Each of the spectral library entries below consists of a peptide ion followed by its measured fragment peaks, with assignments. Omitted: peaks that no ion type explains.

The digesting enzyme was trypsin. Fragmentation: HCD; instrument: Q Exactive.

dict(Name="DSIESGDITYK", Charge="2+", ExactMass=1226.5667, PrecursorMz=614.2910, peaks=[(129.102, 34.4, "y1-H2O"), (130.086, 8.6, "y1-NH3"), (136.076, 15.3, "immonium Y"), (147.113, 21.3, "y1"), (173.129, 23.1, "SI-CO internal"), (175.072, 24.8, "a2"), (185.057, 7.4, "b2-H2O"), (201.124, 10.0, "SI internal"), (203.066, 28.0, "b2"), (215.139, 21.0, "IT internal"), (243.134, 26.1, "IE internal"), (288.158, 8.1, "a3"), (298.140, 61.0, "b3-H2O"), (310.176, 28.9, "y2"), (316.152, 11.1, "b3"), (330.167, 7.6, "SIE internal"), (389.130, 7.3, "ESGD internal"), (411.224, 42.9, "y3"), (524.309, 26.0, "y4"), (696.358, 31.0, "y6"), (783.388, 100.0, "y7"), (894.420, 37.2, "y8-H2O"), (912.432, 97.3, "y8"), (1025.515, 11.7, "y9")])
Match probability: 99%

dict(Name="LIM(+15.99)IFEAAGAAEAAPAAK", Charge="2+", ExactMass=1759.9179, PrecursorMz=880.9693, peaks=[(120.081, 6.3, "immonium F"), (129.102, 5.2, "y1-H2O"), (147.113, 7.1, "y1"), (199.180, 14.4, "a2"), (218.150, 9.8, "y2"), (227.175, 19.4, "b2"), (233.132, 23.1, "IM(+15.99)-CO internal"), (240.134, 10.0, "AAP internal"), (261.127, 22.0, "IM(+15.99) internal"), (374.211, 88.5, "b3"), (386.240, 100.0, "y4"), (408.195, 12.3, "M(+15.99)IF internal"), (457.278, 22.7, "y5"), (459.300, 4.9, "a4"), (487.296, 12.5, "b4"), (521.279, 7.8, "IM(+15.99)IF internal"), (528.315, 15.2, "y6"), (537.240, 7.9, "M(+15.99)IFE internal"), (657.359, 9.9, "y7"), (728.398, 17.1, "y8"), (799.431, 6.5, "y9"), (856.455, 37.7, "y10"), (927.493, 26.5, "y11"), (998.530, 28.5, "y12"), (1127.571, 23.5, "y13"), (1274.645, 26.5, "y14")])
Match probability: 99%